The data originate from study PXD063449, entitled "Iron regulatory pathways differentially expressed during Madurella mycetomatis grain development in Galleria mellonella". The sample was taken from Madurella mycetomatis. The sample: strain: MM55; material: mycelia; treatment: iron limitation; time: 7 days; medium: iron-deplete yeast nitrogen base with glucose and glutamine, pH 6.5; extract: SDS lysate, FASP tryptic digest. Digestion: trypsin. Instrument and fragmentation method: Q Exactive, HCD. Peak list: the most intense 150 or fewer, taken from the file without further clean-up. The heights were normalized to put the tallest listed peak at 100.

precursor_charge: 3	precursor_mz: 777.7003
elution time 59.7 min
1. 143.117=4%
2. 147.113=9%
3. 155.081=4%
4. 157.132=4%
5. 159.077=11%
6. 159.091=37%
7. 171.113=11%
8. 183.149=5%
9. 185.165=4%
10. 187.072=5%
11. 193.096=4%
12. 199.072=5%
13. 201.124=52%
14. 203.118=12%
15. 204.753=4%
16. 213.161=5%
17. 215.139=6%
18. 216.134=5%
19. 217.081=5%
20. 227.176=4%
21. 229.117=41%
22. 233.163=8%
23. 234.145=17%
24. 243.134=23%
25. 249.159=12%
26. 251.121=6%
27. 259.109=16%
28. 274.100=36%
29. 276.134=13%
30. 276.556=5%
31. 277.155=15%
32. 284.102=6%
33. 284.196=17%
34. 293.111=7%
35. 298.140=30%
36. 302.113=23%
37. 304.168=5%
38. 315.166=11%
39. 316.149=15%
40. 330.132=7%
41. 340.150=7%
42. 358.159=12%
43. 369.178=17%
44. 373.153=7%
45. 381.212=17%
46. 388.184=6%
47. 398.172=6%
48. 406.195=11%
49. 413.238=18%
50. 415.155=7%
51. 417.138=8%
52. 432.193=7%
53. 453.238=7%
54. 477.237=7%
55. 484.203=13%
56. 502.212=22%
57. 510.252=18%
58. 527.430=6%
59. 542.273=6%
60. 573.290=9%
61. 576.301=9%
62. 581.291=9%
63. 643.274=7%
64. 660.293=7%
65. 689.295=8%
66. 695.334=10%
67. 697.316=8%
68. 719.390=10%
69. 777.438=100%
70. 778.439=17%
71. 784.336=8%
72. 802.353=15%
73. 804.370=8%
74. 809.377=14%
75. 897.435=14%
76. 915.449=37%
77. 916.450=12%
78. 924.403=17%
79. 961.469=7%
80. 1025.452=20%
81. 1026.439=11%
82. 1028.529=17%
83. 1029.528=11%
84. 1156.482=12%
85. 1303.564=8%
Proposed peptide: AN[Deamidated]GVKDESILFMTDNNAEFSK 98%
Elemental formula: C100H155N25O37S | Calculated monoisotopic mass: 2330.0736 Da | Share of listed intensity explained: 28% | Source protein: Thioredoxin peroxidase (MMYC01_203964, A0A175W6X0) | Location: 100-120 | Species: Madurella mycetomatis | Order not shown by the fragments: A1-N2, G3-S8
Fragment assignments:
147.113: y1
159.077: a2
187.072: b2
216.134: y2-H2O
234.145: y2
381.212: y3
415.155: DNNA internal
453.238: b5-H2O
510.252: y4
581.291: y5
643.274: y11-H2O^2+
695.334: y6
697.316: b7-H2O
784.336: b8-H2O
802.353: b8
809.377: y7
897.435: b9-H2O
915.449: b9
916.450: b9 M+1
924.403: y8
1025.452: y9
1028.529: b10
1029.528: b10 M+1
1156.482: y10
1303.564: y11